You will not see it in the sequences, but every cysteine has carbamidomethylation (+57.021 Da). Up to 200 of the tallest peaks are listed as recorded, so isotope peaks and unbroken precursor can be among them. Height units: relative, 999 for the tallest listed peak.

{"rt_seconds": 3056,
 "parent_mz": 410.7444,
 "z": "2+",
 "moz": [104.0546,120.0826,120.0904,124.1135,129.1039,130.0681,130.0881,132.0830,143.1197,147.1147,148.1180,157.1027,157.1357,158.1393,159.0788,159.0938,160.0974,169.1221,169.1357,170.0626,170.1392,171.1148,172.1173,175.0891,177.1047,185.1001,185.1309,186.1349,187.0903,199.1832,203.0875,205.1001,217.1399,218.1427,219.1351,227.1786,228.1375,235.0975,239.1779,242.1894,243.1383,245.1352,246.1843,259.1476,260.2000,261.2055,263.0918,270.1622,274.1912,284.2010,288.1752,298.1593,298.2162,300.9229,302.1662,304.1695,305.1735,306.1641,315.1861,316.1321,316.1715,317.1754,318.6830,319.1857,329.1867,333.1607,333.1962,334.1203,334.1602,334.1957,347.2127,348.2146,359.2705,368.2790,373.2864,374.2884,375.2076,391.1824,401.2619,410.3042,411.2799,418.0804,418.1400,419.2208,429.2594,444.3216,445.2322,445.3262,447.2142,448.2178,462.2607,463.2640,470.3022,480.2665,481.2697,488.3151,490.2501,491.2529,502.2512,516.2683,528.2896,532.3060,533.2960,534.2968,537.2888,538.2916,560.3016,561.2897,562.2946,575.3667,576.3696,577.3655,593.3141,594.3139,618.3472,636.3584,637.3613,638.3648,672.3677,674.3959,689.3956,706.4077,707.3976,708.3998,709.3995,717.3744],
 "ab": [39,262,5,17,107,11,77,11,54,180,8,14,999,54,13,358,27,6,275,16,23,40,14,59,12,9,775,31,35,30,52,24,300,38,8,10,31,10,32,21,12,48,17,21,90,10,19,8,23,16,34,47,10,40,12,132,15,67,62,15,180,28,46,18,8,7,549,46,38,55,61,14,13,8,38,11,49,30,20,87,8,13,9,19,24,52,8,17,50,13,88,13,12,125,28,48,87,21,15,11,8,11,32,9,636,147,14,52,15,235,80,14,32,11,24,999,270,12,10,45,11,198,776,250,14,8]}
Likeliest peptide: LAVGFWK
Probability: 0.99
Chemical formula: C42H61N9O8
Calculated monoisotopic mass: 819.4643 Da
Backbone bonds with an ion: 6 of 6
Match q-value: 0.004
Peptide ends: one end was not made by the enzyme
Order not shown by the fragments: none
Ion assignments: 120.0826: immonium F, 129.1039: y1-18, 130.0881: y1-17, 143.1197: int(AV-28), 147.1147: y1, 148.1180: y1 isotope, 157.1357: a2, 158.1393: a2 isotope, 159.0938: immonium W, 160.0974: immonium W isotope, 171.1148: int(AV), 177.1047: int(GF-28), 185.1309: b2, 186.1349: b2 isotope, 205.1001: int(GF), 228.1375: int(AVG), 284.2010: b3, 304.1695: int(VGF), 305.1735: int(VGF) isotope, 306.1641: int(FW-28), 315.1861: y2-18, 316.1715: y2-17, 317.1754: y2-17 isotope, 318.6830: y5(2+), 319.1857: y5(2+) isotope, 333.1962: y2, 334.1602: int(FW), 375.2076: int(AVGF), 391.1824: int(GFW), 480.2665: y3, 481.2697: y3 isotope, 490.2501: int(VGFW), 491.2529: int(VGFW) isotope, 537.2888: y4, 538.2916: y4 isotope, 636.3584: y5, 637.3613: y5 isotope, 638.3648: y5 2nd isotope, 707.3976: y6, 708.3998: y6 isotope, 709.3995: y6 2nd isotope

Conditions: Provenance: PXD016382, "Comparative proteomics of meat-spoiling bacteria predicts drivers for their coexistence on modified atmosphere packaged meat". Sample conditions: material: bacterial cells; medium: meat simulation medium; time: exponential growth phase. Protein digestion was performed with trypsin. The fragmentation method was HCD, and the measurements were made on Q Exactive HF-X.